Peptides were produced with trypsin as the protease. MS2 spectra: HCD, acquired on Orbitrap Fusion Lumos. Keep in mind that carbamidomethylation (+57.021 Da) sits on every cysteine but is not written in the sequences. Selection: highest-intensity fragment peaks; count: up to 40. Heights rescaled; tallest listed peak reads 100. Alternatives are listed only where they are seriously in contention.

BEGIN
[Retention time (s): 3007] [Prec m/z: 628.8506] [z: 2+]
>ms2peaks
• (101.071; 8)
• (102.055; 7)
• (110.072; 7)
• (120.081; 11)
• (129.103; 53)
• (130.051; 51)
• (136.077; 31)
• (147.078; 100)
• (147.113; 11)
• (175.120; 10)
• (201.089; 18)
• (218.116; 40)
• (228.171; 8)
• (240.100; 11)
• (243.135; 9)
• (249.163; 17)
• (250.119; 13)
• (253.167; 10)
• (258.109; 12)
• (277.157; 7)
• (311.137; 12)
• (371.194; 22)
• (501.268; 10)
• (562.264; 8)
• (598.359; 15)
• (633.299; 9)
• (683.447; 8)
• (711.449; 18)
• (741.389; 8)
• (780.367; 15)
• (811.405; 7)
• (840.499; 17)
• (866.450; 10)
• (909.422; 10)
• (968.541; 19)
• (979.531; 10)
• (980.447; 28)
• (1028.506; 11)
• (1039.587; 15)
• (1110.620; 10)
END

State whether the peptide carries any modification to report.
Negative.

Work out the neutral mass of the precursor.
Multiplying (m/z − 1.00728) by 2 gives a neutral mass of 1255.687 Da.

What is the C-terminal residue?
Glutamine, Q.

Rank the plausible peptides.
VKLEQIEQAAQ
Confidence: 0.99

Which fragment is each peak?
immonium Q 101.071, immonium E 102.055, y1-NH3 130.051, y1 147.078, y2-NH3 201.089, y2 218.116, b2 228.171, internal EQ-H2O 240.100, internal LE 243.135, internal EQ 258.109, internal LEQ 371.194, b5 598.359, a6 683.447, b6 711.449, b7 840.499, b8 968.541, b9 1039.587, b10 1110.620

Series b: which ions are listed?
b2, b5, b6, b7, b8, b9 and b10.